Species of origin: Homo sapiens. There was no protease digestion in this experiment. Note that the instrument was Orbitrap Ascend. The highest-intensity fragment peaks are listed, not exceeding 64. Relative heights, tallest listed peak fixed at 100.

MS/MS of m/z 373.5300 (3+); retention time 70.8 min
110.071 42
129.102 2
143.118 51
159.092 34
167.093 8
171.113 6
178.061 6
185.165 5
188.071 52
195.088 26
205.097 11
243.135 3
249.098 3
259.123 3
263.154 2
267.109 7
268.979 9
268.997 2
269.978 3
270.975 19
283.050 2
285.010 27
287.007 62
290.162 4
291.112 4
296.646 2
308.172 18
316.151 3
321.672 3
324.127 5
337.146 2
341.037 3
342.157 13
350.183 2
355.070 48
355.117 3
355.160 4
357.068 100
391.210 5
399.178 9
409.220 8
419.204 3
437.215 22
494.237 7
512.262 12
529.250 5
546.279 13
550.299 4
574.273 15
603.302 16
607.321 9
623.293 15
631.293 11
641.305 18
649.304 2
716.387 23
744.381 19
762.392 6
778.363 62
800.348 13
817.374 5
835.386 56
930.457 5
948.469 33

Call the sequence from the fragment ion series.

Charge 3+ and m/z 373.5300 put the neutral mass of the precursor at 1117.568 Da.

y fragments, read from the C-terminus, starting with one water and one proton (19.018):
y1 205.097: +186.079 = W
y2 342.157: +137.060 = H
y3 399.178: +57.021 = G
y4 512.262: +113.084 = L/I
y5 641.305: +129.043 = E
y6 778.363: +137.058 = H
y7 835.386: +57.023 = G
y8 948.469: +113.083 = L/I
Subtract the last y ion from the whole peptide (MH+): 170.11 = a gap (could be A + V, or G + L/I, in either order)

From a start of one proton (1.007), the b ions read from the N-terminal end:
b2 171.113: +170.106 = a gap (could be A + V, or G + L/I, in either order)
b 607.321: +436.208 = a stretch that the mass alone does not identify

From these steps alone: (170.106 Da)LGHELGHW. Leu and Ile weigh the same, so both are written L.

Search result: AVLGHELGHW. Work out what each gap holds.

170.106: AV, 170.106 by calculation
Calculated mass 1117.567 Da; observed 1117.568 Da.

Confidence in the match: 99%
What each peak is: imm H at 110.071, a2 at 143.118, imm W at 159.092, b2 at 171.113, y1 at 205.097, internal-LGH at 308.172, y2 at 342.157, y3 at 399.178, internal-LGHE at 437.215, y4 at 512.262, b6 at 607.321, y5-H2O at 623.293, y5 at 641.305, y6 at 778.363, y7-H2O at 817.374, y7 at 835.386, y8-H2O at 930.457, y8 at 948.469